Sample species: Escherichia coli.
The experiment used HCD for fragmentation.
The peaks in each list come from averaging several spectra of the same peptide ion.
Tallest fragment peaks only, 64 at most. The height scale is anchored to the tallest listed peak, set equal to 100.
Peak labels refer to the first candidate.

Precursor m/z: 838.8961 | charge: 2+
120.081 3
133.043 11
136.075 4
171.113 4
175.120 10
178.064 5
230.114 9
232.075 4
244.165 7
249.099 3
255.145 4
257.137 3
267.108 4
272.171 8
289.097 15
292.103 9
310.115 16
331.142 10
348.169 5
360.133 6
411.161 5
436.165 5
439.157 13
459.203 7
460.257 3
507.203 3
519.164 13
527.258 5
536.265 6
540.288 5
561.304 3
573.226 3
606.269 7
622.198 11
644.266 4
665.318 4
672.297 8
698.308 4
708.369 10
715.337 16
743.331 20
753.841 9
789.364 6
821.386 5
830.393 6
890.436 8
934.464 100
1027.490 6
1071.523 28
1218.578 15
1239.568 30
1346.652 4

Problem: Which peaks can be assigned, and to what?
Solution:
120.081 F immonium
133.043 C(cam) immonium
171.113 b2
175.120 y1
232.075 int AC[Carbamidomethyl]
255.145 y2-NH3
272.171 y2
289.097 int C[Carbamidomethyl]Q
331.142 b3
360.133 int AC[Carbamidomethyl]Q
436.165 int C[Carbamidomethyl]QF
459.203 b4
460.257 y4
507.203 int AC[Carbamidomethyl]QF
527.258 y9-H2O^2+
536.265 y9^2+
561.304 y5
573.226 int C[Carbamidomethyl]QFH
606.269 b5
665.318 y11-NH3^2+
708.369 y6
715.337 a6
743.331 b6
753.841 y12^2+
789.364 y13^2+
830.393 p-NH3^2+
934.464 y8
1071.523 y9
1218.578 y10
1346.652 y11

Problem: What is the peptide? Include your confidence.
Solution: VAC[Carbamidomethyl]QFHPEFTSTPR - firm

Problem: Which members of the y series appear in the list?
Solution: y1, y2, y4, y5, y6, y8, y9, y10, y11, y12 and y13.

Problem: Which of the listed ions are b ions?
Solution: b2, b3, b4, b5 and b6.

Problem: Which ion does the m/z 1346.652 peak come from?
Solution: m/z 1346.652 is y11: the last 11 residues (QFHPEFTSTPR), charge 1+.